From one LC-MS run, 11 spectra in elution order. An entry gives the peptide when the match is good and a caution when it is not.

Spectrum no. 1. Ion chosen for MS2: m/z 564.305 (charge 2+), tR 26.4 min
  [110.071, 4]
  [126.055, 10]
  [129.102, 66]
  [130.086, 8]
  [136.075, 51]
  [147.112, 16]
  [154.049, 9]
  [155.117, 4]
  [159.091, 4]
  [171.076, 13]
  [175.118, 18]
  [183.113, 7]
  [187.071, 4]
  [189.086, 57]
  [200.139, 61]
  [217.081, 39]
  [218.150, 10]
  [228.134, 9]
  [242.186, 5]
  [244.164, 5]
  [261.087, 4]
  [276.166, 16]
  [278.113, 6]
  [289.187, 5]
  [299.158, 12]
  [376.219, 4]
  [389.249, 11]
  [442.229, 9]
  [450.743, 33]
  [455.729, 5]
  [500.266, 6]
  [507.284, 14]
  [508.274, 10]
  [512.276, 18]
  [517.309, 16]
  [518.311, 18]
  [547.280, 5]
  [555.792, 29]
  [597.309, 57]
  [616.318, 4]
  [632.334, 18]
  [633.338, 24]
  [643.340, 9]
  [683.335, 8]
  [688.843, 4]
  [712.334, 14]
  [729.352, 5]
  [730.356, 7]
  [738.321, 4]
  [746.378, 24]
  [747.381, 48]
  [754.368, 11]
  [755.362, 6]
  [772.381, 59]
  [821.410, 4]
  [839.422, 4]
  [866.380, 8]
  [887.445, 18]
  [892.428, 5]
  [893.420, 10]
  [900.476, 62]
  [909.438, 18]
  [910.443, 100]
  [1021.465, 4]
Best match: NLKED[Dehydrated]GISAAK
P(correct): 80%
Next best: another sequence or form (confidence 20%)
Observed mass: 1126.595 Da
What each peak is: 129.102 -> y1-H2O, 900.476 -> y9, 200.139 -> a2, 772.381 -> y8, 450.743 -> y9^2, 555.792 -> precursor-NH3^2, 147.112 -> y1, 507.284 -> y10^2, 754.368 -> y8-H2O, 218.150 -> y2, 643.340 -> y7, 228.134 -> b2, 442.229 -> y9-NH3^2, 130.086 -> y1-NH3, 755.362 -> y8-NH3, 455.729 -> b9^2, 289.187 -> y3, 821.410 -> b8-H2O, 376.219 -> y4, 839.422 -> b8

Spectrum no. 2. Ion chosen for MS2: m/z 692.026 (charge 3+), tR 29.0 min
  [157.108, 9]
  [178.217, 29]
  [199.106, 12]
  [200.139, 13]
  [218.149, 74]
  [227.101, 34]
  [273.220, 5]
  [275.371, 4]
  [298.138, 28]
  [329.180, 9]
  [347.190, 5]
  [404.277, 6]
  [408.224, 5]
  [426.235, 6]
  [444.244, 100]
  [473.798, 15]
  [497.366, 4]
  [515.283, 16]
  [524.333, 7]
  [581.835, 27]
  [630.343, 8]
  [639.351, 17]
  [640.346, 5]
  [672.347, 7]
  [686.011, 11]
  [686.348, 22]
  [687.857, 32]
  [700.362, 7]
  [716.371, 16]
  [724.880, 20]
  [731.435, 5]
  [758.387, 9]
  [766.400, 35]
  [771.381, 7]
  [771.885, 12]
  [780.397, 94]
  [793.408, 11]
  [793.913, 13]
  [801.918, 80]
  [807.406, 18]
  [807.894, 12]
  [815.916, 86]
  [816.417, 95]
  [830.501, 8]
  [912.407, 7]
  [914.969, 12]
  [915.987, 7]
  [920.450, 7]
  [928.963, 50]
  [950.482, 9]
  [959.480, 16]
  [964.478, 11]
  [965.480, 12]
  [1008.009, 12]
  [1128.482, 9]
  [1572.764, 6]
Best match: RPLRPQVVTDDD[Dehydrated]GQAPEAK
P(correct): 55%
Next best: RPLRPQVVTDD[Dehydrated]DGQAPEAK (confidence 30%)
The site of the modification is ambiguous.
Protein match: Adipocyte plasma membrane-associated protein (APMAP, Q9HDC9); Observed mass: 2073.056 Da
What each peak is, assuming the first: 444.244 -> y4, 816.417 -> b15^2 13C, 780.397 -> b14^2, 815.916 -> b15^2, 218.149 -> y2, 928.963 -> b17^2, 227.101 -> int. PE, 687.857 -> b12^2, 298.138 -> int. APE, 581.835 -> b10^2, 686.348 -> precursor-NH3^3, 807.406 -> b15-NH3^2, 639.351 -> b11^2, 959.480 -> y18^2, 716.371 -> b13^2, 515.283 -> y5, 473.798 -> b8^2, 200.139 -> y2-H2O, 771.885 -> b14-NH3^2, 199.106 -> int. PE-CO, 686.011 -> precursor-H2O^3, 964.478 -> b18^2, 1128.482 -> y11, 950.482 -> y18-H2O^2, 329.180 -> y3-H2O, 630.343 -> b11-H2O^2, 830.501 -> b7-NH3, 912.407 -> y9, 771.381 -> b14-H2O^2, 524.333 -> b9^2, 920.450 -> b17-NH3^2, 700.362 -> y7, 426.235 -> y4-H2O, 347.190 -> y3, 731.435 -> b6-NH3

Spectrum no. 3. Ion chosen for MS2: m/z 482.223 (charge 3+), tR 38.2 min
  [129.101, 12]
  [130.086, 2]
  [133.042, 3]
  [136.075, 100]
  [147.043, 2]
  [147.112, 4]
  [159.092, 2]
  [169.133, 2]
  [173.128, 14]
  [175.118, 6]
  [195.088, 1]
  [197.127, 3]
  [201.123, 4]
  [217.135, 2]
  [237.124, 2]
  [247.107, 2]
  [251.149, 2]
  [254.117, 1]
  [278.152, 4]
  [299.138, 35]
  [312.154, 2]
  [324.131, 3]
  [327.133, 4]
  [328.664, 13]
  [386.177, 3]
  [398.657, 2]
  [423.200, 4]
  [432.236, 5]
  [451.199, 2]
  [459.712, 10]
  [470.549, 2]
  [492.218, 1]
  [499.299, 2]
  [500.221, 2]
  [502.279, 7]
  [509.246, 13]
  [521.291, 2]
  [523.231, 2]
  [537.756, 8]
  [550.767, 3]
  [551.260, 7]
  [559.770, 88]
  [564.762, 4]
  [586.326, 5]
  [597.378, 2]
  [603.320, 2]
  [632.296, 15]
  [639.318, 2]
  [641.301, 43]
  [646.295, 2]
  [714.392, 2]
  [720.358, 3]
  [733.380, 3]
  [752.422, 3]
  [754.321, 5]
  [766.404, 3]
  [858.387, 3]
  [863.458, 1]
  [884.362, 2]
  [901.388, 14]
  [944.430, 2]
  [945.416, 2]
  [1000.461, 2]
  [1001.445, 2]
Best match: YYTVFDRD[Dehydrated]NNR
P(correct): 85%
Next best: another sequence or form (confidence 15%)
Modifications: dehydration on D8; Protein match: Cathepsin D (CTSD, P07339); Observed mass: 1443.647 Da
What each peak is: 136.075 -> immonium Y, 559.770 -> y9^2, 641.301 -> y10^2, 299.138 -> a2, 632.296 -> y10-H2O^2, 901.388 -> y7-NH3, 173.128 -> int. TV-CO, 509.246 -> y8^2, 328.664 -> y5^2, 459.712 -> y7^2, 551.260 -> y9-NH3^2, 175.118 -> y1, 754.321 -> y6-NH3, 201.123 -> int. TV, 327.133 -> b2, 386.177 -> y6^2, 550.767 -> y9-H2O^2, 451.199 -> y7-NH3^2, 1000.461 -> y8-NH3, 500.221 -> y4

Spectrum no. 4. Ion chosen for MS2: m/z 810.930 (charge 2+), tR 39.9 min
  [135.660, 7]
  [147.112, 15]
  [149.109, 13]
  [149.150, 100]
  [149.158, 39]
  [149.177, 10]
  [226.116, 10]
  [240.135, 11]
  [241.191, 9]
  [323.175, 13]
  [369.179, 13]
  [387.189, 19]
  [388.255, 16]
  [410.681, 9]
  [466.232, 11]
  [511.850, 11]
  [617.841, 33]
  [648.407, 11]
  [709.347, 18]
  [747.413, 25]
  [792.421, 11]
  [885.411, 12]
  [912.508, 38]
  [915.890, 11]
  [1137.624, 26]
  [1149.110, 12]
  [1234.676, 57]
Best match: KEEPPQPQLAN[Deamidated]GALK
P(correct): 90%
Modifications: deamidation on N11; Protein match: GEL complex subunit OPTI (RAB5IF, Q9BUV8); Observed mass: 1619.845 Da
What each peak is: 1234.676 -> y12, 912.508 -> y9, 617.841 -> y12^2, 1137.624 -> y11, 387.189 -> b3, 709.347 -> b6, 388.255 -> y4, 147.112 -> y1, 369.179 -> b3-H2O, 240.135 -> b2-H2O, 466.232 -> b4-H2O, 226.116 -> int. PQ

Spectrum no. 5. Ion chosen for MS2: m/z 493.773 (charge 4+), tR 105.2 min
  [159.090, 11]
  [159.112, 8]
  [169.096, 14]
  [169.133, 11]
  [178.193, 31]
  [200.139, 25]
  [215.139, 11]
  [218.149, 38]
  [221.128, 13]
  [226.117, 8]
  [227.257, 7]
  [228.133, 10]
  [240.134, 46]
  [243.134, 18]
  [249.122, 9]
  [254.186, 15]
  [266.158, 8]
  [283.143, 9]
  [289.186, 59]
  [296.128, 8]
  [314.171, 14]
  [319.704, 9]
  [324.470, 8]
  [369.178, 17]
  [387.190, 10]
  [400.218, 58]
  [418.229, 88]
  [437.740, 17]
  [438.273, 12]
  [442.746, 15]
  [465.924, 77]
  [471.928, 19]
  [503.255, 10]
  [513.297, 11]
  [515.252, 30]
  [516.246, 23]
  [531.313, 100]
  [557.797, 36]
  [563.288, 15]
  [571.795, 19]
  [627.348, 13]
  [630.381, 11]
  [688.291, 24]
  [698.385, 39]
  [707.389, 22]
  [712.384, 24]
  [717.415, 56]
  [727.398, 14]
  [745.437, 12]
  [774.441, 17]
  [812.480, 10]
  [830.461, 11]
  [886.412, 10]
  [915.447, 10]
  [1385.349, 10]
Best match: [Glu->pyro-Glu]-EKEFGDKVNLLSVLEAAK
P(correct): 50%
Next best: another sequence or form (confidence 50%)
Observed mass: 1971.063 Da
What each peak is: 531.313 -> y5, 418.229 -> y4, 289.186 -> y3, 400.218 -> y4-H2O, 717.415 -> y7, 240.134 -> b2, 218.149 -> y2, 515.252 -> b9^2, 200.139 -> y2-H2O, 688.291 -> b6, 712.384 -> b13-H2O^2, 516.246 -> b4, 571.795 -> b10^2, 243.134 -> int. LE, 369.178 -> b3, 314.171 -> int. LEA, 513.297 -> y5-H2O, 215.139 -> int. LE-CO, 630.381 -> y6, 915.447 -> b8, 812.480 -> y8-H2O, 228.133 -> int. NL, 266.158 -> y5^2

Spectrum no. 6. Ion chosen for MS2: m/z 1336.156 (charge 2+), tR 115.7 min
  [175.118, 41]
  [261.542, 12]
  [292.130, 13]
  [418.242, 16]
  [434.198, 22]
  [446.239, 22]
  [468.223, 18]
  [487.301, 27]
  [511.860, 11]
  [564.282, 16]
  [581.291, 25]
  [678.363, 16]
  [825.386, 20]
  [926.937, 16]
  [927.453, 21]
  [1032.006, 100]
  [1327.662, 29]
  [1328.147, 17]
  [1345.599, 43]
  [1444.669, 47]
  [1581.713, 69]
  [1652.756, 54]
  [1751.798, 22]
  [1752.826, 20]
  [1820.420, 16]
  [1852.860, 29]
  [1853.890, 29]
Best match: YGAFGLPITVAHVD[Dehydrated]GQTHMLFGSDR
P(correct): 25%
Next best: YGAFGLPITVAHVDGQT[Dehydrated]HMLFGSDR (confidence 10%); another sequence or form (confidence 65%)
The site of the modification is ambiguous.
Observed mass: 2670.297 Da
What each peak is, assuming the first: 1032.006 -> y19^2, 1581.713 -> y14, 1652.756 -> y15, 1444.669 -> y13, 1345.599 -> y12, 175.118 -> y1, 1327.662 -> precursor-NH3^2, 1852.860 -> y17, 1751.798 -> y16, 434.198 -> y4, 825.386 -> y7, 926.937 -> y17^2, 292.130 -> b3

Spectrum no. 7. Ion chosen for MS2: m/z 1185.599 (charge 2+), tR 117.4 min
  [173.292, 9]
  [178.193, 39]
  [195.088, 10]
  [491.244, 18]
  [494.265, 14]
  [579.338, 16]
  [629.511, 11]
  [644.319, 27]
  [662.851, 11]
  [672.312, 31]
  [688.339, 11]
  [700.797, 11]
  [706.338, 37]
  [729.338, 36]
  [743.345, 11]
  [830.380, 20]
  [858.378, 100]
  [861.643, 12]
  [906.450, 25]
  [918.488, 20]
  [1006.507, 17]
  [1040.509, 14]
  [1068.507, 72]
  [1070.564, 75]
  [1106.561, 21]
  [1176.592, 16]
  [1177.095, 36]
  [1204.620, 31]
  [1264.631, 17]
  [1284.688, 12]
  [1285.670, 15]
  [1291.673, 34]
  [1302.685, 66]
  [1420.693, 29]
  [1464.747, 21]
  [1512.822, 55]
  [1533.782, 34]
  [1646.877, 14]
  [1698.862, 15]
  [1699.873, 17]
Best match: unassigned
Observed mass: 2369.183 Da

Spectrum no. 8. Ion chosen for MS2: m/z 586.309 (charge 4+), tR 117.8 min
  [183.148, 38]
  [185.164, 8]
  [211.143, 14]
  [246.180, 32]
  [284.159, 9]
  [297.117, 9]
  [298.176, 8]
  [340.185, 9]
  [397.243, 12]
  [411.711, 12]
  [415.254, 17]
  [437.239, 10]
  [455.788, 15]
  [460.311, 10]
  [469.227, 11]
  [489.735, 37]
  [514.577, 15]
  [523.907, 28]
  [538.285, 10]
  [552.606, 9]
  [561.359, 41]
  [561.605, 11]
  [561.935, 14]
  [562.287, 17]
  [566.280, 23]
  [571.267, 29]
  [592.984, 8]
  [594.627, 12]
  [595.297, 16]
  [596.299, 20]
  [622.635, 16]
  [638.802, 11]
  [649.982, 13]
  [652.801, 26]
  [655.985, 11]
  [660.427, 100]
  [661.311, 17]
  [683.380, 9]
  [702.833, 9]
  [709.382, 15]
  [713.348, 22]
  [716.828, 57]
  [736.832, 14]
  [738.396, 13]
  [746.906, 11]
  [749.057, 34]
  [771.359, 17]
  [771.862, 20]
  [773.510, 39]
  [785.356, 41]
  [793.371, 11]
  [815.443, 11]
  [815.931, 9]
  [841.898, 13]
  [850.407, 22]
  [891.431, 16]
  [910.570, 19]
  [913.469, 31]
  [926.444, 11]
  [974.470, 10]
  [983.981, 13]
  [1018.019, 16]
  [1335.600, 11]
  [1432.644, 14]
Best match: PPIEEFHQYYQHIVTTLVK
P(correct): 99%
Modifications: none; Protein match: Prenylcysteine oxidase 1 (PCYOX1, Q9UHG3); Observed mass: 2341.207 Da; Specificity: one end was not made by the enzyme
What each peak is: 660.427 -> y6, 716.828 -> b11^2, 785.356 -> b12^2, 561.359 -> y5, 773.510 -> y7, 183.148 -> int. PI-CO, 489.735 -> b8^2, 749.057 -> y18^3, 246.180 -> y2, 571.267 -> b9^2, 523.907 -> b12^3, 652.801 -> b10^2, 566.280 -> b5, 713.348 -> b6, 850.407 -> b7, 910.570 -> y8, 415.254 -> int. IVTT, 891.431 -> b14^2, 1018.019 -> y16^2, 455.788 -> y8^2, 561.935 -> b13^3 13C, 1432.644 -> b11, 211.143 -> int. PI, 738.396 -> y12-NH3^2, 841.898 -> b13^2, 594.627 -> b14^3, 561.605 -> b13^3, 469.227 -> int. PIEE, 815.443 -> y13^2, 746.906 -> y12^2, 460.311 -> y4, 538.285 -> a5, 437.239 -> b4, 340.185 -> int. PIE, 592.984 -> y14^3

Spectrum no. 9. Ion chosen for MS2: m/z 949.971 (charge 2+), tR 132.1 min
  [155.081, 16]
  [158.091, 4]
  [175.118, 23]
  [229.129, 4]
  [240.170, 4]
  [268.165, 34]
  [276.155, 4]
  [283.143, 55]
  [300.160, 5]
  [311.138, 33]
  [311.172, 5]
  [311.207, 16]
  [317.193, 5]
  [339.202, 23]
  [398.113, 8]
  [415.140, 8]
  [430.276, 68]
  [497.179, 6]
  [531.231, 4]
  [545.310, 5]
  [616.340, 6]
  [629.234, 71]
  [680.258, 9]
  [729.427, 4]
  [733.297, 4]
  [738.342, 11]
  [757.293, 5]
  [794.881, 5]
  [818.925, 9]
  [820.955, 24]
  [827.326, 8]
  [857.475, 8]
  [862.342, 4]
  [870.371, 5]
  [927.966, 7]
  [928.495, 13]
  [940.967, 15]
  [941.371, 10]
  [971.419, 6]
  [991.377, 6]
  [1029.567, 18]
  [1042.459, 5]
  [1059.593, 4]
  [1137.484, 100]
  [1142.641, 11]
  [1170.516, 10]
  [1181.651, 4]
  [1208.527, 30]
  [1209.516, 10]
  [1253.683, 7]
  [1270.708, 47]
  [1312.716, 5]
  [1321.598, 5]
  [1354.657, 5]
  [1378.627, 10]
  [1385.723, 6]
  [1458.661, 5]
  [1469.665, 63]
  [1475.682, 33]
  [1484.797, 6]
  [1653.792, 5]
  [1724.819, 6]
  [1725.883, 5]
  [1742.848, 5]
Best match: C[Pyro-carbamidomethyl]DRVDQLTAQLADLAAR
P(correct): 75%
Next best: another sequence or form (confidence 25%)
Observed mass: 1897.927 Da
What each peak is: 629.234 -> b5, 430.276 -> y4, 1469.665 -> b13, 1270.708 -> y12, 820.955 -> y15^2, 175.118 -> y1, 1029.567 -> y10, 940.967 -> precursor-H2O^2, 1142.641 -> y11, 1170.516 -> b10, 398.113 -> b3-NH3, 857.475 -> y8, 415.140 -> b3, 1253.683 -> y12-NH3, 497.179 -> b4-NH3, 971.419 -> b8, 1484.797 -> y14, 616.340 -> y6, 1724.819 -> b16, 1385.723 -> y13, 317.193 -> y3, 757.293 -> b6, 1042.459 -> b9, 870.371 -> b7, 1653.792 -> b15, 1354.657 -> b12, 545.310 -> y5, 729.427 -> y7, 158.091 -> y1-NH3, 229.129 -> y2-NH3

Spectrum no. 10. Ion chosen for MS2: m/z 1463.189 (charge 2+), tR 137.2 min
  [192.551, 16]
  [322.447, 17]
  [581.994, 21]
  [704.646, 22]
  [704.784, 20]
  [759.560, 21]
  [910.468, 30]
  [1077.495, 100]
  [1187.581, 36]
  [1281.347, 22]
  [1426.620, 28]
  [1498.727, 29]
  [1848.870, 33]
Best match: SPYLLQHAYNPVDWYPWGQEAFDK selected as M+1
P(correct): 60%
Next best: another sequence or form (confidence 40%)
Observed mass: 2924.363 Da (M+1 peak)
What each peak is: 1077.495 -> y9, 1187.581 -> b10, 910.468 -> b8, 1498.727 -> b13, 1426.620 -> y11

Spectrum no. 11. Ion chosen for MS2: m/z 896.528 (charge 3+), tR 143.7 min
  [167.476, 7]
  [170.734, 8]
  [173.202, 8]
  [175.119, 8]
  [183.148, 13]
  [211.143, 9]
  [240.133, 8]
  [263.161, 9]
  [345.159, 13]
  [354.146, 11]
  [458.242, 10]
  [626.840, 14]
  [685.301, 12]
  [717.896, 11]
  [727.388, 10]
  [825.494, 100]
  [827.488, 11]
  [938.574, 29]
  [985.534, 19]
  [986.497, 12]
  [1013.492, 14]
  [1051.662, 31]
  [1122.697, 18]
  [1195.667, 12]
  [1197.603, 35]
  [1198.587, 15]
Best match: RVLNVNTMGPIGVTLALLPLLQQAR
P(correct): 90%
Modifications: none; Protein match: Retinol dehydrogenase 5 (RDH5, Q92781); Observed mass: 2686.562 Da; Specificity: one end was not made by the enzyme
What each peak is: 825.494 -> y7, 1051.662 -> y9, 938.574 -> y8, 985.534 -> b9, 1122.697 -> y10, 626.840 -> b12^2, 183.148 -> int. PI-CO, 1195.667 -> b11, 717.896 -> b14-H2O^2, 211.143 -> int. PI, 175.119 -> y1

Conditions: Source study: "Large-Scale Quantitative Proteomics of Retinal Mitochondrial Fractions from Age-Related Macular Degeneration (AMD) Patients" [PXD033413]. Organism(s): Homo sapiens. Conditions of this sample: material: retinal pigment epithelium, organelle-enriched fraction; clinical group: early AMD (Minnesota Grading System stage 2). Proteolysis: trypsin. Recorded on Orbitrap Fusion Lumos.